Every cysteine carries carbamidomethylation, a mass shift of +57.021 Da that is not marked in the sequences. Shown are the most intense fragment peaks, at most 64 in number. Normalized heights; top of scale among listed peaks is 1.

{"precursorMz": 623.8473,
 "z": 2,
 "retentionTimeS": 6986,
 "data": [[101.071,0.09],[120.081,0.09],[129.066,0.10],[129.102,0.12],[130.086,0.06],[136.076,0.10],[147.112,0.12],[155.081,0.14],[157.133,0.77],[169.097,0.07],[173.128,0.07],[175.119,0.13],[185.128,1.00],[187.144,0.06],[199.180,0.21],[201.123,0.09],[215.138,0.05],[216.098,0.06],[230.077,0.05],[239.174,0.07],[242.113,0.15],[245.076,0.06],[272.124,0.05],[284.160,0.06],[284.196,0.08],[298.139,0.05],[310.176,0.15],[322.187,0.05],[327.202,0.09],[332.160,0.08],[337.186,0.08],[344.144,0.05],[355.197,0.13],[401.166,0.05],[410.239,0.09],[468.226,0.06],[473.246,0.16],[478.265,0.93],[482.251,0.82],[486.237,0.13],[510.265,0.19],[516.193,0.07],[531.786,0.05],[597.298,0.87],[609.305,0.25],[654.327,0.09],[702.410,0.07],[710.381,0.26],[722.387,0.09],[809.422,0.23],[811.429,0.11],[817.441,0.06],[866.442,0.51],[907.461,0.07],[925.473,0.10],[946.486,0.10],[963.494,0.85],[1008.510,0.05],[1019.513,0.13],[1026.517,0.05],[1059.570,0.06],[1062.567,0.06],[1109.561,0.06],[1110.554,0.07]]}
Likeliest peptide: AIVPGSIMPAYK
Reliability: 99%
Mods: none | Precursor mass error: +0.7 ppm | Share of listed intensity explained: 64% | Cleavages seen: 9 of 11 | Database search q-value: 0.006 | Precursor neutral mass: 1245.680 Da | Stretches of unproven order: A1-I2, P9-A10
Identified fragments: b2 at 185.128, y4 at 478.265, y9 at 963.494, y9^2 at 482.251, a2 at 157.133, y8 at 866.442, y5 at 609.305, y7 at 809.422, y9-H2O^2 at 473.246, y2 at 310.176, int PGS at 242.113, int PG at 155.081, int PGSI at 355.197, int PGSIM at 486.237, y1 at 147.112, y1-H2O at 129.102, imm Y at 136.076, int SI at 201.123, y6 at 722.387, b3 at 284.196, int PAY at 332.160, int PA at 169.097, int SI-CO at 173.128, y10 at 1062.567, y1-NH3 at 130.086, y10^2 at 531.786

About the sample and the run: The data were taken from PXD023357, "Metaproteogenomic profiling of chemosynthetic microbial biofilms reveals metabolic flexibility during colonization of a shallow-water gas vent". Conditions of this sample: organism: microbial mat metagenome (Epsilon- and Gammaproteobacteria); material: filamentous microbial biofilm; setting: shallow-water marine gas vent, about 3 m depth; extract: total protein, Laemmli buffer and urea, in-gel trypsin digest; method: label-free nanoLC-MS/MS, C18, Q Exactive HF, data-dependent acquisition. Digestion enzyme: trypsin.